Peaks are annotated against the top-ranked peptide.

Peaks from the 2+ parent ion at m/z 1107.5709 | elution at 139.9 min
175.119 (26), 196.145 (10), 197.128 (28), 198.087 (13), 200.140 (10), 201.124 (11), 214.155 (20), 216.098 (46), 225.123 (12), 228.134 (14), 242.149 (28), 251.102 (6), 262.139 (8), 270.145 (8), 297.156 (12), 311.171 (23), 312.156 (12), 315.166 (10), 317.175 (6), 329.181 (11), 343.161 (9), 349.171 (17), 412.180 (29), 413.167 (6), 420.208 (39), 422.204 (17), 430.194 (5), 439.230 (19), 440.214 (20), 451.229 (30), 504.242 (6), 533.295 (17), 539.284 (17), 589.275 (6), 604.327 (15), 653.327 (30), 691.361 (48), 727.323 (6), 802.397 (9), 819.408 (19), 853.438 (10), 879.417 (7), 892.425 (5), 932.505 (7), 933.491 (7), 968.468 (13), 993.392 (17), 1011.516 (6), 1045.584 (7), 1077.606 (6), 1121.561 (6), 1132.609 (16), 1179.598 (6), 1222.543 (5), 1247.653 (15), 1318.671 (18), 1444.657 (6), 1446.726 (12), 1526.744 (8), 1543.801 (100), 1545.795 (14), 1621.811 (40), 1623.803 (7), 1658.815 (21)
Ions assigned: [(198.087, "SQ-H2O internal"), (200.140, "QV-CO internal"), (201.124, "LS internal"), (214.155, "a2"), (216.098, "SQ internal"), (225.123, "b2-NH3"), (228.134, "QV internal"), (242.149, "b2"), (262.139, "y2"), (297.156, "PQA internal"), (311.171, "b3-H2O"), (312.156, "b3-NH3"), (315.166, "SQV internal"), (329.181, "b3"), (343.161, "QVD internal"), (349.171, "y3"), (412.180, "DPQA internal"), (420.208, "y4"), (430.194, "SQVD internal"), (439.230, "b4-H2O"), (440.214, "b4-NH3"), (533.295, "y5"), (539.284, "b5-NH3"), (604.327, "y6"), (653.327, "b6-H2O"), (691.361, "y7"), (802.397, "y8-NH3"), (819.408, "y8"), (879.417, "b8-NH3"), (932.505, "y9"), (1045.584, "y10"), (1132.609, "y11"), (1247.653, "y12"), (1318.671, "y13"), (1446.726, "y14"), (1526.744, "y15-NH3"), (1543.801, "y15"), (1658.815, "y16")]
Top hit: QLSQVDPQADSLLQSAIASDK
P(correct): 99%
Modified residues: none
Chemical formula: C93H156N26O36
Calculated mass: 2213.1176 Da
Backbone bonds with an ion: 17 of 20
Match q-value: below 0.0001
Protein match: Glyoxalase domain-containing protein 4 (A0A3Q0KBH1)
Position in protein: 260-280
Precursor neutral mass: 2213.127 Da
Order not shown by the fragments: Q1-L2, Q4-V5, D20-K21

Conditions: The sample comes from Schistosoma mansoni. Recorded for this sample: material: male head; time: adult, 45 days after mouse infection; sex: male. The peptides result from digestion with trypsin.